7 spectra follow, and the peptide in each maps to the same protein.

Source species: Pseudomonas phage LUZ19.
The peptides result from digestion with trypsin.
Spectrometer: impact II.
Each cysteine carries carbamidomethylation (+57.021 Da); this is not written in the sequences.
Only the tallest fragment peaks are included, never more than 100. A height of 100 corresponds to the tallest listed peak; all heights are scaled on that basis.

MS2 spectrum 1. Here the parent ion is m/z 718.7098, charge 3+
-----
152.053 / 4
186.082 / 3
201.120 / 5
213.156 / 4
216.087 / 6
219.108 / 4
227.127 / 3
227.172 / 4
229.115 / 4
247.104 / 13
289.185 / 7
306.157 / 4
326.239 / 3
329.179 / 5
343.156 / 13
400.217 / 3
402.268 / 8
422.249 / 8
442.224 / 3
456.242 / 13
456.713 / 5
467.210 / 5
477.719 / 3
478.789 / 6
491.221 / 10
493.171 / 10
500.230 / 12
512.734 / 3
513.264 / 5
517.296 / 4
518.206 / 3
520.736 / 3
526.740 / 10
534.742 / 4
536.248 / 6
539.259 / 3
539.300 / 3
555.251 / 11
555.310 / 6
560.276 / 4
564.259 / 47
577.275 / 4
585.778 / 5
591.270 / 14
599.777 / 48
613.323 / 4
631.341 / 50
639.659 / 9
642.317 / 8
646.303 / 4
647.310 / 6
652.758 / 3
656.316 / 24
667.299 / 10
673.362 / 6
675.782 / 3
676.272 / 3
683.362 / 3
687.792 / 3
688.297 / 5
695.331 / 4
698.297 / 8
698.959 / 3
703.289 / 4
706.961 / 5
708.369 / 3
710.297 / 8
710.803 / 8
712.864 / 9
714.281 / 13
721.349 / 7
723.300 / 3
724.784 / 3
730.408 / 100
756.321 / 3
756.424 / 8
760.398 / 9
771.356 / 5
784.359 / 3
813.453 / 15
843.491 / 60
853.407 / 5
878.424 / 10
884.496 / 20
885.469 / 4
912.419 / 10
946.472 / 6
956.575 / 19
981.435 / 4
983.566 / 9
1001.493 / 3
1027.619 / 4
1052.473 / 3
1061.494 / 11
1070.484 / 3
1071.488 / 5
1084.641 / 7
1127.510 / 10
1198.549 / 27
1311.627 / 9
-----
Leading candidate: GVVEHDFQSAGALLVNN(+0.98)LAAK
Confidence in the match: 90%
Runners-up: GVVEHDFQSAGALLVN(+0.98)NLAAK (5%)
Matched peaks (best match): 201.120: y2-NH3, 289.185: y3, 402.268: y4, 422.249: y8++, 456.713: b8++, 478.789: y9++, 491.221: b9-H2O++, 500.230: b9++, 517.296: y5, 526.740: b10-H2O++, 555.251: b11-H2O++, 564.259: b11++, 591.270: b12-NH3++, 599.777: b12++, 631.341: y6, 647.310: b13-H2O++, 656.316: b13++, 712.864: b14++, 730.408: y7, 784.359: b7, 843.491: y8, 885.469: y17++, 912.419: b8, 956.575: y9, 981.435: b9-H2O, 1027.619: y10, 1052.473: b10-H2O, 1070.484: b10, 1084.641: y11, 1127.510: b11, 1198.549: b12, 1311.627: b13

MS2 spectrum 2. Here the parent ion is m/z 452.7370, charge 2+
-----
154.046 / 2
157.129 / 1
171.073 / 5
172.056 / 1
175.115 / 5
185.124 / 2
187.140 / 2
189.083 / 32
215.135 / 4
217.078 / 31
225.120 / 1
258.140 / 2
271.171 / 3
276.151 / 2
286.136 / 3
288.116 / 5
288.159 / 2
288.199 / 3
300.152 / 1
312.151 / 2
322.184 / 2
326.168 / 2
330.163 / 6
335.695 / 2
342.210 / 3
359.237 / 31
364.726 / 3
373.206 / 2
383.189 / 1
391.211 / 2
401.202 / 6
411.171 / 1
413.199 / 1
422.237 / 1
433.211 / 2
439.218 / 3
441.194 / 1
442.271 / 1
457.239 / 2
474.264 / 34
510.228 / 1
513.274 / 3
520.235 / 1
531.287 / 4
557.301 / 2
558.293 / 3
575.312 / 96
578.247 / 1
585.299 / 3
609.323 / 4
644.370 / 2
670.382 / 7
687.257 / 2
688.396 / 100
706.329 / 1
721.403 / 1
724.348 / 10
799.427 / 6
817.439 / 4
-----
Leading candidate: SELTDAIR
Confidence in the match: 99%
Matched peaks: 175.115: y1, 189.083: a2, 217.078: b2, 271.171: y2-NH3, 288.116: internal TDA, 288.159: y5++, 288.199: y2, 300.152: internal DAI, 312.151: b3-H2O, 330.163: b3, 335.695: y6-H2O++, 342.210: y3-NH3, 359.237: y3, 401.202: internal LTDA, 413.199: b4-H2O, 457.239: y4-NH3, 474.264: y4, 557.301: y5-H2O, 575.312: y5, 670.382: y6-H2O, 688.396: y6, 799.427: y7-H2O, 817.439: y7

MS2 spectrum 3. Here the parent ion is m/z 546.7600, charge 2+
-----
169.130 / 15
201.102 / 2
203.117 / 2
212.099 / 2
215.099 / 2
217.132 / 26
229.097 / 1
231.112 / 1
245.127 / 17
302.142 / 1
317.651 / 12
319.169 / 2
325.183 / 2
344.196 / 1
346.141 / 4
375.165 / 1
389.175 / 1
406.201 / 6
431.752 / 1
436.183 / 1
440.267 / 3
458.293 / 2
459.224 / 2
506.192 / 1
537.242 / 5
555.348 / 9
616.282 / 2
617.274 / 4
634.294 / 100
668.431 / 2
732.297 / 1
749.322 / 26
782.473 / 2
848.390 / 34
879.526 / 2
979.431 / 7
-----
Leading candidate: LMVDPMSGSR
Confidence in the match: 99%
Matched peaks: 215.099: internal VD, 217.132: a2, 229.097: internal PM, 245.127: b2, 302.142: y3-NH3, 317.651: y6++, 319.169: y3, 344.196: b3, 346.141: internal MVD, 375.165: y7++, 389.175: y4-NH3, 406.201: y4, 459.224: b4, 537.242: y5, 616.282: y6-H2O, 617.274: y6-NH3, 634.294: y6, 732.297: y7-NH3, 749.322: y7, 848.390: y8, 979.431: y9

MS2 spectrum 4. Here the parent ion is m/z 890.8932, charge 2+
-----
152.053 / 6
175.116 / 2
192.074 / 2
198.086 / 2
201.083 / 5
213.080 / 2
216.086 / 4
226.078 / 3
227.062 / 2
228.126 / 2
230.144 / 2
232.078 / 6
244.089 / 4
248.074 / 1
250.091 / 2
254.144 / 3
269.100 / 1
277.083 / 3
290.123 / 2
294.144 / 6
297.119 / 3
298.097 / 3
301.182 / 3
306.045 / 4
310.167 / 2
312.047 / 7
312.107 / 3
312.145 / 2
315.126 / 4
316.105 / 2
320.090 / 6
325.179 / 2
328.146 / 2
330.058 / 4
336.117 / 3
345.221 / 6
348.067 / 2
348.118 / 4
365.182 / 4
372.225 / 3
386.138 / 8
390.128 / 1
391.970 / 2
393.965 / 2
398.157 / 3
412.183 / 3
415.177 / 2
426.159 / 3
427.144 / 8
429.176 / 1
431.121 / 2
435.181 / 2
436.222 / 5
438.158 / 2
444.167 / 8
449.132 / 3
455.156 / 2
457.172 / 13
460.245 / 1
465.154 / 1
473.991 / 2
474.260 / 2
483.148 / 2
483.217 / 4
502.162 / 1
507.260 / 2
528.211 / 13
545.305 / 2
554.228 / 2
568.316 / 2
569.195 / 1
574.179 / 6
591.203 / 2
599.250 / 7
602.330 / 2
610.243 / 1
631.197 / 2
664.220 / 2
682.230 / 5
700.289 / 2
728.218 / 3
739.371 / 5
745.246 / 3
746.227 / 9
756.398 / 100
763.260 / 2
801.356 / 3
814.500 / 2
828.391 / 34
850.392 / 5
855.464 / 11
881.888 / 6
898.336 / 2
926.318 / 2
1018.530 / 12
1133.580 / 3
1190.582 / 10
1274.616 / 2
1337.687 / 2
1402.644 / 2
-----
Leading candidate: QDAEM(+15.99)GDYVPGGAEAVR
Confidence in the match: 99%
Matched peaks: 175.116: y1, 226.078: b2-H2O, 227.062: b2-NH3, 244.089: b2, 277.083: internal EM(+15.99), 297.119: b3-H2O, 315.126: b3, 320.090: internal M(+15.99)GD, 336.117: internal GDY, 345.221: y3, 348.118: internal AEM(+15.99), 412.183: internal PGGAE, 426.159: b4-H2O, 427.144: b4-NH3, 444.167: b4, 449.132: internal EM(+15.99)GD, 474.260: y4, 483.217: internal PGGAEA, 545.305: y5, 574.179: b5-NH3, 591.203: b5, 602.330: y6, 631.197: b6-NH3, 739.371: y8-NH3, 745.246: b7-H2O, 746.227: b7-NH3, 756.398: y8, 763.260: b7, 855.464: y9, 881.888: p-H2O++, 926.318: b8, 1018.530: y10, 1133.580: y11, 1190.582: y12

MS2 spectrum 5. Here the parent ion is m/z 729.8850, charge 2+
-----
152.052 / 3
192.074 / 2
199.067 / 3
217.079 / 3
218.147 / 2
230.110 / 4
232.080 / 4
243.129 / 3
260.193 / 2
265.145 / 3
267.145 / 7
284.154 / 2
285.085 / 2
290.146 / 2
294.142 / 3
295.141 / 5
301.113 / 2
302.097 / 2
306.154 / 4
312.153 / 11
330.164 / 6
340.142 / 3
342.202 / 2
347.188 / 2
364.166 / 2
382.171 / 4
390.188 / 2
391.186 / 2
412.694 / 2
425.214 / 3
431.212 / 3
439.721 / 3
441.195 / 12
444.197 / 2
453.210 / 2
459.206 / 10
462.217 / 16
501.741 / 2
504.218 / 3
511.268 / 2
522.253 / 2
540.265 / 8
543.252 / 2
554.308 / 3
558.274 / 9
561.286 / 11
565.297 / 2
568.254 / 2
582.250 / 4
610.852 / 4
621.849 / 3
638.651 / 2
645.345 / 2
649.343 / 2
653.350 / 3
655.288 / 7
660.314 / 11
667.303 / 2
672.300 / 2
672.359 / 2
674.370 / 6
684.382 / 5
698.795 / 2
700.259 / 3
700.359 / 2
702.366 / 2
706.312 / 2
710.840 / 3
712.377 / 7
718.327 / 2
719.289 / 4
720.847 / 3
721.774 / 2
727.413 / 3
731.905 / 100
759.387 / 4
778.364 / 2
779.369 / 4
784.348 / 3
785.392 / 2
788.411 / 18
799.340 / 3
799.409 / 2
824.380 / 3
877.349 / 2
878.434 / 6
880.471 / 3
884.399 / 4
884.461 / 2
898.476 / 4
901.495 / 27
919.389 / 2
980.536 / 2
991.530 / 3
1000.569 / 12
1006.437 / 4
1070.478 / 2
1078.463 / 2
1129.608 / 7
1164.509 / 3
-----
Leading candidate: ESLEVLNLVDEAK
Confidence in the match: 99%
Matched peaks: 199.067: b2-H2O, 217.079: b2, 218.147: y2, 312.153: b3-H2O, 330.164: b3, 342.202: internal LEV, 347.188: y3, 431.212: a4, 441.195: b4-H2O, 459.206: b4, 462.217: y4, 540.265: b5-H2O, 558.274: b5, 561.286: y5, 565.297: y10++, 621.849: y11++, 653.350: b6-H2O, 674.370: y6, 785.392: b7, 788.411: y7, 880.471: b8-H2O, 884.461: y8-NH3, 898.476: b8, 901.495: y8, 980.536: b9-NH3, 1000.569: y9, 1129.608: y10

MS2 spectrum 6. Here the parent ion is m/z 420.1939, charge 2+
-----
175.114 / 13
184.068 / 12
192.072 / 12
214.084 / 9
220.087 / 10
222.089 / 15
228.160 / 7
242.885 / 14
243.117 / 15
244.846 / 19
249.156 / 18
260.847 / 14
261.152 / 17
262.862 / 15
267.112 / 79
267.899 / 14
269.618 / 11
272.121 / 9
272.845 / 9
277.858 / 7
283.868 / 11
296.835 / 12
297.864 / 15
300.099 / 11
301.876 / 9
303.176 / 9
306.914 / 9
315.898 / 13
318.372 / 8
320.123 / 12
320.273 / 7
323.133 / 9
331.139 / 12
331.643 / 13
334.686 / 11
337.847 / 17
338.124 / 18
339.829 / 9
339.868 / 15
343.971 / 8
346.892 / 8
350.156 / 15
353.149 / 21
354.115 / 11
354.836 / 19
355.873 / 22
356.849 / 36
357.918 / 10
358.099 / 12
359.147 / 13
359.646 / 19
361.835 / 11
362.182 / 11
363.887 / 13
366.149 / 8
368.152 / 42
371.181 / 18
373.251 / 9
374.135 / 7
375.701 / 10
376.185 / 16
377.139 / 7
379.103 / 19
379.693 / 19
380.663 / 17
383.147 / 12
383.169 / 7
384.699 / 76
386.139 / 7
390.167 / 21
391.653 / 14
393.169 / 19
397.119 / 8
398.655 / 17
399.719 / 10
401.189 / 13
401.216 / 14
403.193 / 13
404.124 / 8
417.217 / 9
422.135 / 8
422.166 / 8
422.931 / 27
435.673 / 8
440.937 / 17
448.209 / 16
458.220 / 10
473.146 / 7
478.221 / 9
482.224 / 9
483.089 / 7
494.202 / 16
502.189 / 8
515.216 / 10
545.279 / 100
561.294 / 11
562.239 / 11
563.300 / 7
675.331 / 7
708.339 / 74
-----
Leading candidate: MYGANQR
Confidence in the match: 90%
Matched peaks: 267.112: a2, 303.176: y2, 417.217: y3, 545.279: y5, 708.339: y6

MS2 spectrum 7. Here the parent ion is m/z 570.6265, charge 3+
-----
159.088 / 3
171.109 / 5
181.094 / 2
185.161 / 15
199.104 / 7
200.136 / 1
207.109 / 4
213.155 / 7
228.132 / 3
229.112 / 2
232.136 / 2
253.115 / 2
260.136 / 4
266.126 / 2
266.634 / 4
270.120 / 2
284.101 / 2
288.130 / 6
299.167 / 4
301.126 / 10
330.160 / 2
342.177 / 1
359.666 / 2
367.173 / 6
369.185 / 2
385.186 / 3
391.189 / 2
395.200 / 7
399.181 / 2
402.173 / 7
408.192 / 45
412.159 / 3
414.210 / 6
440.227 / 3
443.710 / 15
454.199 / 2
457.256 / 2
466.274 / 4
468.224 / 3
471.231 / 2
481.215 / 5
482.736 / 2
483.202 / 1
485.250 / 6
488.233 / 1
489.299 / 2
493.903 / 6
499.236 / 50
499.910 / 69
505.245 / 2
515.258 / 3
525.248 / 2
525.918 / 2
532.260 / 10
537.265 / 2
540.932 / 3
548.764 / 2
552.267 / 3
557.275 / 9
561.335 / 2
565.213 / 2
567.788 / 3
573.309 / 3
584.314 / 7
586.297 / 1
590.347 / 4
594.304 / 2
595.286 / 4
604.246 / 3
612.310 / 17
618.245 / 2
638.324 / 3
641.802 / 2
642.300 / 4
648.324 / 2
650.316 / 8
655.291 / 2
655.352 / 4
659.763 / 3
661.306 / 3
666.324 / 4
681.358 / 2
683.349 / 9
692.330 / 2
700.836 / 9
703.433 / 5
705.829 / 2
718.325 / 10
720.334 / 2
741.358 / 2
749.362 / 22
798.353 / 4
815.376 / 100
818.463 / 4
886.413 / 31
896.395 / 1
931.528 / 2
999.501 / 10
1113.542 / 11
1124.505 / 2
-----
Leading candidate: IVPTWNLAPGEHYGR
Confidence in the match: 99%
Matched peaks: 228.132: internal NL, 266.634: y4++, 301.126: internal WN, 359.666: y6++, 367.173: internal PTW-H2O, 385.186: internal PTW, 395.200: y3, 402.173: internal TWN, 408.192: y7++, 414.210: internal WNL, 443.710: y8++, 485.250: internal WNLA, 499.910: y13+++, 515.258: internal TWNL, 532.260: y4, 548.764: y10-NH3++, 557.275: y10++, 612.310: internal PTWNL, 641.802: y11-NH3++, 650.316: y11++, 661.306: y5, 683.349: internal PTWNLA, 692.330: y12-NH3++, 700.836: y12++, 718.325: y6, 749.362: y13++, 798.353: y7-NH3, 815.376: y7, 886.413: y8, 999.501: y9, 1113.542: y10

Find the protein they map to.
Head-tail connector protein (gp30, A9J7B4).

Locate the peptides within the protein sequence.
LMVDPMSGSR (32-41), GVVEHDFQSAGALLVNNLAAK (42-62), SELTDAIR (77-84), IVPTWNLAPGEHYGR (240-254), ESLEVLNLVDEAK (280-292), QDAEMGDYVPGGAEAVR (300-316), MYGANQR (345-351).

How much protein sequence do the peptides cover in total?
18% coverage, from 91 of 510 residues.